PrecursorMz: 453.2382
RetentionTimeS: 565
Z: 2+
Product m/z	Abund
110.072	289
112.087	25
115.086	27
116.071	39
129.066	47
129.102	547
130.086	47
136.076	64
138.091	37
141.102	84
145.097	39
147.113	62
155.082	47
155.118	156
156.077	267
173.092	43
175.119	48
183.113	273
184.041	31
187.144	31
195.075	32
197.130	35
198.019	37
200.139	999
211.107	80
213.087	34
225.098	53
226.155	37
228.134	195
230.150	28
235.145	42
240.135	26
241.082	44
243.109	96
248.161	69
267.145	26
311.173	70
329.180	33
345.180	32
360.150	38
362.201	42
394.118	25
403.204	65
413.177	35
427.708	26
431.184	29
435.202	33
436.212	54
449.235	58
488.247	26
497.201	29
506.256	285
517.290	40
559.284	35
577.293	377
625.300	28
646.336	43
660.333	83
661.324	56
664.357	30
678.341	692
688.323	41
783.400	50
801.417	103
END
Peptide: NLTAGSNTK [0.99]
Modified residues: none
Explained intensity: 61%
Cleavages seen: 7 of 8
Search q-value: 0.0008
Precursor neutral mass: 904.462 Da
Peak assignments: {"147.113": "y1", "248.161": "y2", "362.201": "y3", "449.235": "y4", "506.256": "y5", "577.293": "y6", "678.341": "y7", "228.134": "b2", "329.180": "b3", "129.102": "y1-H2O", "130.086": "y1-NH3", "230.150": "y2-H2O", "345.180": "y3-NH3", "488.247": "y5-H2O", "559.284": "y6-H2O", "660.333": "y7-H2O", "211.107": "b2-NH3", "311.173": "b3-H2O", "200.139": "a2", "129.066": "internal AG", "145.097": "internal TA-CO", "155.082": "internal TA-H2O", "173.092": "internal TA", "360.150": "internal GSNT"}

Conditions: The protein sample was treated with trypsin for digestion. Fragmentation was carried out by HCD, with Q Exactive as the instrument.